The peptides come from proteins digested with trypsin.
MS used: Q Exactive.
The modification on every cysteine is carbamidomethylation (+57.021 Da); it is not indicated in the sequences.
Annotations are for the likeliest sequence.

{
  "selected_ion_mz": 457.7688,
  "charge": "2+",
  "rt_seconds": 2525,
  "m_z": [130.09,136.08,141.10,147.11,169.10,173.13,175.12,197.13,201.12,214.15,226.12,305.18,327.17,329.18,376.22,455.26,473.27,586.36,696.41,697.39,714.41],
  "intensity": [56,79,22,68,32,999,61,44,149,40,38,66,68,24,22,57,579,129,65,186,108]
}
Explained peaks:
147.11: y1
305.18: y3
376.22: y4
473.27: y5
586.36: y6
714.41: y7
201.12: b2
329.18: b3
130.09: y1-NH3
455.26: y5-H2O
696.41: y7-H2O
697.39: y7-NH3
173.13: a2
141.10: internal PA-CO
169.10: internal PA
226.12: internal PAG
327.17: internal PAGT
Proposed peptide: TVQLPAGTK 99%
Modified residues: none; Elemental formula: C40H71N11O13; Backbone bonds with an ion: 6 of 8; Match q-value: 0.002; Neutral mass: 913.523 Da; Order taken from the database: T1-V2, G7-T8